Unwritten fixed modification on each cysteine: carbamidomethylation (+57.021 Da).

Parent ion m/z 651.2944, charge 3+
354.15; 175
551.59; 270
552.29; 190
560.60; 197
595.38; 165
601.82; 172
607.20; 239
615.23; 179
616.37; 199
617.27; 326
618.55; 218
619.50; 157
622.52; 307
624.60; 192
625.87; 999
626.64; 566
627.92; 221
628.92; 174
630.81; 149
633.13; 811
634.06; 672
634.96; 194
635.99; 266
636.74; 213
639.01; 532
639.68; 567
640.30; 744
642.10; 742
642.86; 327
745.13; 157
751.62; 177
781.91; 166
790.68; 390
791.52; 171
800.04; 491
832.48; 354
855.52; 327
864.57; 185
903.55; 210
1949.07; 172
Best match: SHEPHTESSQSQNLNEK (confidence 99%)
Theoretical neutral mass: 1950.8668 Da
Error: -2.8 ppm
Share of listed intensity explained: 27%
Cleavages seen: 9 of 16
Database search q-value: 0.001
Neutral mass: 1950.861 Da
Order not shown by the fragments: H5-Q10, N13-L14, N15-E16
Peak annotations:
| m/z | ion |
|---|---|
| 354.15 | b3 |
| 551.59 | b10-H2O^2+ |
| 560.60 | b10^2+ |
| 595.38 | b11-H2O^2+ |
| 617.27 | y5 |
| 622.52 | y16^3+ |
| 745.13 | y6 |
| 751.62 | y13^2+ |
| 781.91 | b14^2+ |
| 800.04 | y14^2+ |
| 832.48 | y7 |
| 855.52 | y15-H2O^2+ |
| 864.57 | y15^2+ |
| 903.55 | b16^2+ |

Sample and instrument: This one is from Magallana gigas. Sample details: material: gill mitochondria; extract: phosphoprotein-enriched mitochondrial proteins. Protein cleavage by trypsin. Tandem mass spectra were obtained by CID. Fragment m/z values are accurate only to about 0.5.